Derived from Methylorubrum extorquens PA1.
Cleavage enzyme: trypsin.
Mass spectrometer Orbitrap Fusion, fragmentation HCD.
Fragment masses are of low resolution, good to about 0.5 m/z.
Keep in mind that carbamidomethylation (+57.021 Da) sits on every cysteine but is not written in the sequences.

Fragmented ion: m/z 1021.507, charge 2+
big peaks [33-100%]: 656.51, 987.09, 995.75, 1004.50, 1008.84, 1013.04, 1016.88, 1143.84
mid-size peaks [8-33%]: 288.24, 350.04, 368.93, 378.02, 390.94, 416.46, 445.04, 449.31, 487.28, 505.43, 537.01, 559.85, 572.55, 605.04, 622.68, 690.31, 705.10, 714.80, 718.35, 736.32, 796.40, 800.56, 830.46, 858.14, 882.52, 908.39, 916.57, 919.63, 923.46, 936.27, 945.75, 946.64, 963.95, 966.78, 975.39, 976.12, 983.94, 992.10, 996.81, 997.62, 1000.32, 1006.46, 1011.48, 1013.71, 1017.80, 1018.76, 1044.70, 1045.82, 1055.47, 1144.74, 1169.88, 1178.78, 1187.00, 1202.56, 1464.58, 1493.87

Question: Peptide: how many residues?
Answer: Length: 18 residues.

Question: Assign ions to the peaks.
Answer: 1143.84 y10, 830.46 y7, 1144.74 y10 isotope, 416.46 y3, 718.35 b7-H2O, 1044.70 y9, 572.55 y10++, 945.75 y8, 736.32 b7, 882.52 y16++ or b8-NH3, 288.24 y2, 487.28 y4, 1045.82 y9 isotope

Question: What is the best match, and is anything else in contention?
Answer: {"YDTGLDAYVVDITEAQLR": "high"}

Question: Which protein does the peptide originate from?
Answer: Photosystem reaction center subunit H (BK022_11530, A0A1S1P0L8), residues 80 to 97.